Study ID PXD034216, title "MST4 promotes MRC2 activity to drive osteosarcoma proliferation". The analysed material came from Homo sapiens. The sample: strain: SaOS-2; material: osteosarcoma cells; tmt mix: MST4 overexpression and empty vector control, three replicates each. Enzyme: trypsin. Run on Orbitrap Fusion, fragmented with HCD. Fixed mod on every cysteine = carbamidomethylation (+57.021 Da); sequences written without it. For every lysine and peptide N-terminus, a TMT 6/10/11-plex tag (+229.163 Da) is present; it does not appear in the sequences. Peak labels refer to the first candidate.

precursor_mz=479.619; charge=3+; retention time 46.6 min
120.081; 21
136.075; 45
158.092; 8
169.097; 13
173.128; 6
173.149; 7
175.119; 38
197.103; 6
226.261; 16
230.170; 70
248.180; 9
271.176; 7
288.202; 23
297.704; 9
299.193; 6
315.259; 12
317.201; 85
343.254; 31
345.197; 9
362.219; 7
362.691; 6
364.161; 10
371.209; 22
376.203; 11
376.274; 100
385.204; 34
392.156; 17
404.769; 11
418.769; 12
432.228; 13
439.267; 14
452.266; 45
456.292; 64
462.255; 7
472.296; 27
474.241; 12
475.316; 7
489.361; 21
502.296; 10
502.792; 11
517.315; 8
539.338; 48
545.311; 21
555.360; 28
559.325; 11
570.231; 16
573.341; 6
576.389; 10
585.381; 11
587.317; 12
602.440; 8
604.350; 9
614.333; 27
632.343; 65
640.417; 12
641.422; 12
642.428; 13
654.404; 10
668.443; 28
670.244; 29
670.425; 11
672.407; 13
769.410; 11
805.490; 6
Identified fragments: 175.12: y1 +R | 288.20: y2 +L | 456.29: y4 +PA | 555.36: y5 +V | 668.44: y6 +L | 345.20: b1 +D | 432.23: b2 +S | 545.31: b3 +L | 632.34: b4 +S | 385.20: b5++ +H | 158.09: y1-NH3 | 271.18: y2-NH3 | 439.27: y4-NH3 | 614.33: b4-H2O | 376.20: b5-H2O++ | 317.20: a1 | 517.32: a3 | 604.35: a4 | 230.17: tag ion
Shortlist: {"DSLSHLVPALR": "high"}
Modified residues: only the fixed ones | Monoisotopic mass: 1435.8350 Da | Intensity explained: 43% | Bond coverage: 9 of 10 | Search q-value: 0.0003 | Protein: Integrator complex subunit 4 (INTS4, Q96HW7) | Precursor neutral mass: 1435.835 Da